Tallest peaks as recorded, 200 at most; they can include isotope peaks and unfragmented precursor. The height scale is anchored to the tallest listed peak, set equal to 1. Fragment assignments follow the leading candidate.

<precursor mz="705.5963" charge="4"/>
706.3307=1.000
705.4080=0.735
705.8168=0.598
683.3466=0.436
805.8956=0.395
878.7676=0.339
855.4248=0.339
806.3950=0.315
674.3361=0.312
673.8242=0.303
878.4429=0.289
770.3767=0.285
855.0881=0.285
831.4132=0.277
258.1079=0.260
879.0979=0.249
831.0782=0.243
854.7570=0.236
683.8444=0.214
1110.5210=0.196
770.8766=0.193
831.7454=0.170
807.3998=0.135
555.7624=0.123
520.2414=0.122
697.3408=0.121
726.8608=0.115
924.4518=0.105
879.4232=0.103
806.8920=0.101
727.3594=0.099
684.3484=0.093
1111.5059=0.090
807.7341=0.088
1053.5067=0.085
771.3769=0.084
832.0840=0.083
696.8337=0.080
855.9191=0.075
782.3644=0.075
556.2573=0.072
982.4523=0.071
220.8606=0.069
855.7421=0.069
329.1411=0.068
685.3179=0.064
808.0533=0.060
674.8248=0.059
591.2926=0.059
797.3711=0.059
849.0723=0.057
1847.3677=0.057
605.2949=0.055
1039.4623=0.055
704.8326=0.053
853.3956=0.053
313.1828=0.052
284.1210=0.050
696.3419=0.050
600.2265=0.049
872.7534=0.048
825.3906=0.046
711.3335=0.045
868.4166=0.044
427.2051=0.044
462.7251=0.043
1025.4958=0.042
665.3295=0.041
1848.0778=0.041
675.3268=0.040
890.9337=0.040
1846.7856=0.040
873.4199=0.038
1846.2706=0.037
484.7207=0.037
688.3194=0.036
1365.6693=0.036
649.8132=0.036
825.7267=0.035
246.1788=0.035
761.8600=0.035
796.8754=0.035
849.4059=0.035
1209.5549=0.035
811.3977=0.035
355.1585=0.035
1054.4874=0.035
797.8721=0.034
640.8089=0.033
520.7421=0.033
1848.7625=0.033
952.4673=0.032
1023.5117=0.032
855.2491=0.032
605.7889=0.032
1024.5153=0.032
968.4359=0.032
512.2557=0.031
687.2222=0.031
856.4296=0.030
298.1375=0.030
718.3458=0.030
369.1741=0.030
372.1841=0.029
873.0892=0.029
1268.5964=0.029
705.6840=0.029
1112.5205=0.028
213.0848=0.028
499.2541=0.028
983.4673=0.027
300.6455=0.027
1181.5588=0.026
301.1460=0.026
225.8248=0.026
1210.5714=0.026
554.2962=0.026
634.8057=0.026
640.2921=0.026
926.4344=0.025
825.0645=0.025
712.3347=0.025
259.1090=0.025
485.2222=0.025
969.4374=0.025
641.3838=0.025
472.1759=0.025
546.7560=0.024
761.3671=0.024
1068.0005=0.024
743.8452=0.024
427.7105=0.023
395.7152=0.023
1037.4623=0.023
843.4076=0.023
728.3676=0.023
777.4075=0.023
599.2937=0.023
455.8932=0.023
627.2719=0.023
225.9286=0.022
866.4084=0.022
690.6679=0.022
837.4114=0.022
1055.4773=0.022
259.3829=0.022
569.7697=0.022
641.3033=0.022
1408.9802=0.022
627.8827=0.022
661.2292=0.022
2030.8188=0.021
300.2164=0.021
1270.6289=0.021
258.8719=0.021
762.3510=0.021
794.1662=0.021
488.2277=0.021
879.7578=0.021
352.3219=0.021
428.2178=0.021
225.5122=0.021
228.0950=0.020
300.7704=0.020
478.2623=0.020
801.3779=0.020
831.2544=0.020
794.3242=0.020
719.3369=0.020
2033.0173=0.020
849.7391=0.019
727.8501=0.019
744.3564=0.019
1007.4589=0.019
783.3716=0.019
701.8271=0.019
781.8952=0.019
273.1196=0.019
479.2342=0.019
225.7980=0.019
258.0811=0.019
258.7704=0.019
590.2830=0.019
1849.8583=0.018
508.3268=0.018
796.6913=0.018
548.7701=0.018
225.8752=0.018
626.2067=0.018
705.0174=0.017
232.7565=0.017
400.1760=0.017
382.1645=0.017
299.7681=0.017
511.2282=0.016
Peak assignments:
246.1788,y2 +VK
554.2962,y5 +NGH
683.3466,y6 +E
811.3977,y7 +Q
868.4166,y8 +G
982.4523,y9 +N
1053.5067,y10 +A
591.2926,y11 2+ +K
634.8057,y12 2+ +S
1365.6693,y13 +P
455.8932,y13 3+
726.8608,y14 2+ +S
770.3767,y15 2+ +S
805.8956,y16 2+ +A
890.9337,y18 2+ +AV
1068.0005,y22 2+
831.0782,y25 3+ +AER
854.7570,y26 3+ +A
878.4429,y27 3+ +A
258.1079,b3 +GEA
329.1411,b4 +A
400.1760,b5 +A
685.3179,b7 +ER
782.3644,b8 +P
968.4359,b10 +GE
484.7207,b10 2+
1039.4623,b11 +A
520.2414,b11 2+
1110.5210,b12 +A
555.7624,b12 2+
1209.5549,b13 +V
605.2949,b13 2+
640.8089,b14 2+ +A
727.8501,b16 2+ +SS
665.3295,y6-H2O
674.3361,y13-H2O 2+
718.3458,y14-NH3 2+
761.3671,y15-H2O 2+
761.8600,y15-NH3 2+
796.8754,y16-H2O 2+
797.3711,y16-NH3 2+
382.1645,b5-H2O
511.2282,b11-H2O 2+
546.7560,b12-H2O 2+
719.3369,b16-NH3 2+
1181.5588,b25-H2O 2+
301.1460,a4
372.1841,a5
284.1210,internal-PGE
313.1828,internal-PSK
355.1585,internal-PGEA
259.1090,b3 iso1
485.2222,b10 2+ iso1
520.7421,b11 2+ iso1
684.3484,y6 iso1
727.3594,y14 2+ iso1
770.8766,y15 2+ iso1
771.3769,y15 2+ iso2
783.3716,b8 iso1
797.8721,y16-NH3 2+ iso1
806.3950,y16 2+ iso1
806.8920,y16 2+ iso2
807.3998,y16 2+ iso3
831.4132,y25 3+ iso1
831.7454,y25 3+ iso2
832.0840,y25 3+ iso3
855.0881,y26 3+ iso1
855.4248,y26 3+ iso2
969.4374,b10 iso1
Top candidate: GEAAAERPGEAAVASSPSKANGQENGHVK, 99%
Modified residues: none | Formula: C115H187N39O44 | Error: -1.2 ppm | Matched intensity: 48% | Bonds covered: 22 of 28 | Observed mass: 2818.356 Da | Order not shown by the fragments: G1-E2, E6-R7, G9-E10, N25-H27, V28-K29

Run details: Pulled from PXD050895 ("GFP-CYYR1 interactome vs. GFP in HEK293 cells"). Sampled organism(s): Homo sapiens. Sample details: strain: HEK293; material: cell lysate; extract: GFP-Trap affinity pull-down. The digestion used trypsin. Acquired on Q Exactive HF-X with HCD.